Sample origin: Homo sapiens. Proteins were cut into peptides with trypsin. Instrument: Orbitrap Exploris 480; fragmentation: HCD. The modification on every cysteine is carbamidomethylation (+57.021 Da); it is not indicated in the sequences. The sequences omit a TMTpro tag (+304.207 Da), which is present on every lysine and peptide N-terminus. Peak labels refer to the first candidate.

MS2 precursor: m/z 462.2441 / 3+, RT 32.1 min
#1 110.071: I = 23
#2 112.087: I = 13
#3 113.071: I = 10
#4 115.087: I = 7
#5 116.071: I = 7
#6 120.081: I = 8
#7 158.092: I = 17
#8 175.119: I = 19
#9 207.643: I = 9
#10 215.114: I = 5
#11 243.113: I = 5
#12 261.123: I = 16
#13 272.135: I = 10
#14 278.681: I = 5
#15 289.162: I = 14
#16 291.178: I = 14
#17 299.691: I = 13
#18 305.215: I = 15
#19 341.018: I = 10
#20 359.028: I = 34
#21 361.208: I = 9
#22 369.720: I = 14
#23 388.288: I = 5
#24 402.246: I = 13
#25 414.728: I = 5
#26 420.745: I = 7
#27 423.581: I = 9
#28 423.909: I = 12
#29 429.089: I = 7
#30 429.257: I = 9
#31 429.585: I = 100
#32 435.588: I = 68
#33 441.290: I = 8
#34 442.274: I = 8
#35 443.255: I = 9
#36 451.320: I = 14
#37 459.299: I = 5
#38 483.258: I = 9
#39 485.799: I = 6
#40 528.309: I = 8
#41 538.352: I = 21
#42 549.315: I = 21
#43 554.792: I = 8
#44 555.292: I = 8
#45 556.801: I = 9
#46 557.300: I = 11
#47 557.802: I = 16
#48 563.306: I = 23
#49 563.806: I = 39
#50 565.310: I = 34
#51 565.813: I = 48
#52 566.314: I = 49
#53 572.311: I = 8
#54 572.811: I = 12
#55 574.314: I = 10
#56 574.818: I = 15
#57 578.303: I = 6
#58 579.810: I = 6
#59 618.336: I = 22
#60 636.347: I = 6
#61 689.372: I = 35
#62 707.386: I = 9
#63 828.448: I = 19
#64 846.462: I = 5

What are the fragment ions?
ion	m/z
y1+ +R	175.12
y3+ +GG	289.16
y4+ +L	402.25
y5+ +F	549.32
b1+ +H	442.27
b2++ +R	299.69
y1-NH3+	158.09
y2-NH3+	215.11
y3-NH3+	272.14
y6-H3PO4+	618.34
y7-H3PO4+	689.37
b2-NH3++	291.18
b4-H3PO4++	369.72
b5-H3PO4++	443.26
b7-H3PO4++	528.31
precursor-H3PO4+++	429.59
imm H	110.07
imm R-NH3	112.09
imm F	120.08
whole tag	305.22

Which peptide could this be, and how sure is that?
HRAS[Phospho]FLGGR 99%

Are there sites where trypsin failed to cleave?
The number of missed sites is 1: after R2.

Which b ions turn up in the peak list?
b1 and b2.